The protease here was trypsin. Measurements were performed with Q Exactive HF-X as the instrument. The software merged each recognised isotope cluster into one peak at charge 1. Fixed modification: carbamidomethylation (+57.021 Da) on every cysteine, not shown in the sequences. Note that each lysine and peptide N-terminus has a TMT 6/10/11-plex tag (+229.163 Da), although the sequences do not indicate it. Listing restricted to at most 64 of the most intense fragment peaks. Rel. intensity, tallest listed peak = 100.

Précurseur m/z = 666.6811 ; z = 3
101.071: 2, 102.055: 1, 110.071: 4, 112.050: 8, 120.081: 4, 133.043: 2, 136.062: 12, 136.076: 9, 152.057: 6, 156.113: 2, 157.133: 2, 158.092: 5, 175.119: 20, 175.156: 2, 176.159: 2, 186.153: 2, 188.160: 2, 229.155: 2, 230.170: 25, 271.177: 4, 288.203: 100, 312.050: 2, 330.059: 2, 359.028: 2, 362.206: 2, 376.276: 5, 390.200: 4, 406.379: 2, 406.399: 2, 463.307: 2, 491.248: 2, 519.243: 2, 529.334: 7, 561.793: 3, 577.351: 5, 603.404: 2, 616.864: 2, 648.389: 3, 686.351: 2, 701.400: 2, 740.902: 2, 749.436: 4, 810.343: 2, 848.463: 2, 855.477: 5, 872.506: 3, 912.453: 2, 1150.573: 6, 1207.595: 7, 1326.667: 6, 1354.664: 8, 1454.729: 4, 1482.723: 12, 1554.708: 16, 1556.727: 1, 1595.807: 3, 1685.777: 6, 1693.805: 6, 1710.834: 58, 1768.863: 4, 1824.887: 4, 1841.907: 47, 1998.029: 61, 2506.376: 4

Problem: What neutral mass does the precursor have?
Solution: 1997.021 Da. Working: subtract the proton mass 1.00728 from the m/z, then multiply by 3.

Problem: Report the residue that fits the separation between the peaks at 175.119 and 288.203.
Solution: Measured gap 113.084 versus residue mass 113.084: a match to leucine or isoleucine (L/I).

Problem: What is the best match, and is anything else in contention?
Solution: CECNKGFQLDLR
Certainty: almost certain, 99%

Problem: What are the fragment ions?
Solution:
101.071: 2 [imm. Q], 102.055: 1 [imm. E], 110.071: 4 [?], 112.050: 8 [?], 120.081: 4 [imm. F], 133.043: 2 [imm. C(cam)], 136.062: 12 [?], 136.076: 9 [?], 152.057: 6 [?], 156.113: 2 [?], 157.133: 2 [?], 158.092: 5 [y1-NH3], 175.119: 20 [y1], 175.156: 2 [?], 176.159: 2 [?], 186.153: 2 [?], 188.160: 2 [?], 229.155: 2 [?], 230.170: 25 [tag ion], 271.177: 4 [y2-NH3], 288.203: 100 [y2], 312.050: 2 [?], 330.059: 2 [?], 359.028: 2 [?], 362.206: 2 [a1], 376.276: 5 [?], 390.200: 4 [b1], 406.379: 2 [?], 406.399: 2 [?], 463.307: 2 [?], 491.248: 2 [a2], 519.243: 2 [b2], 529.334: 7 [?], 561.793: 3 [?], 577.351: 5 [?], 603.404: 2 [?], 616.864: 2 [?], 648.389: 3 [?], 686.351: 2 [?], 701.400: 2 [?], 740.902: 2 [?], 749.436: 4 [?], 810.343: 2 [?], 848.463: 2 [y7], 855.477: 5 [?], 872.506: 3 [?], 912.453: 2 [?], 1150.573: 6 [b5], 1207.595: 7 [b6], 1326.667: 6 [a7], 1354.664: 8 [b7], 1454.729: 4 [a8], 1482.723: 12 [b8], 1554.708: 16 [?], 1556.727: 1 [?], 1595.807: 3 [b9], 1685.777: 6 [?], 1693.805: 6 [b10-NH3], 1710.834: 58 [b10], 1768.863: 4 [?], 1824.887: 4 [?], 1841.907: 47 [?], 1998.029: 61 [parent], 2506.376: 4 [?]

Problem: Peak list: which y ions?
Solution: y1, y2 and y7.

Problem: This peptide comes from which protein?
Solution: Fibrillin-1 (FBN1, P35555), residues 474 to 485.